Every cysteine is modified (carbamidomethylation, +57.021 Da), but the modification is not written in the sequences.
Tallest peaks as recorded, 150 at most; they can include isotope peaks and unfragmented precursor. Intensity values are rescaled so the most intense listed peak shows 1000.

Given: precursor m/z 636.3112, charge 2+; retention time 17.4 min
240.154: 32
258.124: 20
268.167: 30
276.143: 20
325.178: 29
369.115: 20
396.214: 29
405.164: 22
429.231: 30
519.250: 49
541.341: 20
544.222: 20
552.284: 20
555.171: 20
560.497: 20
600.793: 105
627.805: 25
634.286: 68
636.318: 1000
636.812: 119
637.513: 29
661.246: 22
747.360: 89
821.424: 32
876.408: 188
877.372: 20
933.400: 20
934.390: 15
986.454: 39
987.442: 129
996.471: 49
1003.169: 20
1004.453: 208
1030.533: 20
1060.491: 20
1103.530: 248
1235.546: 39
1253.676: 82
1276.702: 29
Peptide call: APVQEIDNETR
Probability: 99%
Mods: none
Chemical formula: C52H86N16O21
Calculated monoisotopic mass: 1270.6153 Da
Explained intensity: 80%
Bond coverage: 8 of 10
From protein: GTP cyclohydrolase 1 (folE, A6TBN8)
Protein positions: 26-36
Measured neutral mass: 1270.608 Da
Order not shown by the fragments: N8-E9, T10-R11
Ion assignments: 636.318 prec^2+, 1103.530 y9, 1004.453 y8, 876.408 y7, 987.442 y8-NH3, 636.812 prec^2+ isotope, 600.793 y10^2+, 747.360 y6, 634.286 y5, 519.250 y4, 996.471 b9, 986.454 y8-H2O, 268.167 b3, 396.214 b4, 627.805 prec-NH3^2+, 552.284 y9^2+

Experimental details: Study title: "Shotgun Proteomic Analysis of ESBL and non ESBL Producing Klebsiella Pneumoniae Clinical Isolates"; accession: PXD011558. The origin of the sample is Klebsiella pneumoniae subsp. pneumoniae KP5-1. Proteins reduced with DTT, alkylated with iodoacetamide and digested overnight with trypsin at 37°C; analysed by shotgun LC-MS/MS on a TripleTOF 5600. Protease for the digest: trypsin. Instrument of acquisition: TripleTOF 5600.